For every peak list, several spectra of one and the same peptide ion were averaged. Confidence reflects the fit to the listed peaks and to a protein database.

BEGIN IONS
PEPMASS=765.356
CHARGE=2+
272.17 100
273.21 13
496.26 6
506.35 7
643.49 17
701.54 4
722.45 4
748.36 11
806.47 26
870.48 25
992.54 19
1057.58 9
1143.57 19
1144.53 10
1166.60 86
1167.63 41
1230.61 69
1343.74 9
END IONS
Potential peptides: {"WLSSGEYIQM(ox)SGR": "high"}
Formula: C66H100N18O22S | Calculated mass: 1528.6980 Da | Explained intensity: 49% | Residues the ladder does not order: S4-E6, Y7-R13
Fragment ions:
ion	m/z
a2	272.17
y7	870.48
y10	1143.57
y10 M+1	1144.53
y11	1230.61
y12	1343.74

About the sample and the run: Organism: Zea mays. Acquired with HCD fragmentation. Fragment m/z values are accurate only to about 0.5.